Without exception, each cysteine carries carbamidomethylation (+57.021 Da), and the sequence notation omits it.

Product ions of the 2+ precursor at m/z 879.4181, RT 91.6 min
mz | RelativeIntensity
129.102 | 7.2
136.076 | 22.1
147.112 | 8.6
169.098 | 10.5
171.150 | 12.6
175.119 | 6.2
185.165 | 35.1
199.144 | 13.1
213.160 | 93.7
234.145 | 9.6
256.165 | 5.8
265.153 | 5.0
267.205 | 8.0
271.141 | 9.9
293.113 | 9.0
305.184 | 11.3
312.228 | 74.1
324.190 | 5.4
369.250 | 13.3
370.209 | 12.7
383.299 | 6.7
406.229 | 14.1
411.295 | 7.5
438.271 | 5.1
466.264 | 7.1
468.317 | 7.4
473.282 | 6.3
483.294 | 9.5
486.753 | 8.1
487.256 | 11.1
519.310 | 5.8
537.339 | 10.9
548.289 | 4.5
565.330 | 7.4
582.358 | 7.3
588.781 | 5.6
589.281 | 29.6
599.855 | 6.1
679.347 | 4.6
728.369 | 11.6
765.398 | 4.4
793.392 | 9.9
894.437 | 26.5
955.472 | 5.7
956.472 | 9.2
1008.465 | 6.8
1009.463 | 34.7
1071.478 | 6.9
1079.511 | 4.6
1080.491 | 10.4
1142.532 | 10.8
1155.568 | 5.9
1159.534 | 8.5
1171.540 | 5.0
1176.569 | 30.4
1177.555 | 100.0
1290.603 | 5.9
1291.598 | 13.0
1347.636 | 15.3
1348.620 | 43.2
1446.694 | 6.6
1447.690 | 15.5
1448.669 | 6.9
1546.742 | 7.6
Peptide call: (pyro)-QLVYEADGCSPHGTLK (0.90)
Modified residues: cyclisation to pyroglutamate on the N-terminus | Formula: C76H116N20O26S | Error: +7.2 ppm | Share of listed intensity explained: 9% | Bond coverage: 6 of 15 | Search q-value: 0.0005 | Source protein: IQ motif and SEC7 domain-containing protein 2 (IQSEC2, Q5JU85) | Position in protein: 618-633 | Taxon: Homo sapiens | Measured neutral mass: 1756.822 Da | Residues whose order the peaks leave open: Q1-V3, G8-L15
Fragment annotation: 129.102: y1-H2O, 136.076: Y immonium, 147.112: y1, 324.190: b3, 487.256: b4, 956.472: y9, 1071.478: y10, 1142.532: y11

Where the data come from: The sample was obtained from Homo sapiens. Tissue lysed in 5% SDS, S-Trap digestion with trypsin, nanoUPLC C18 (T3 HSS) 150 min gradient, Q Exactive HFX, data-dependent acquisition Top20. Enzymatic digestion was performed using trypsin. Fragmentation = HCD.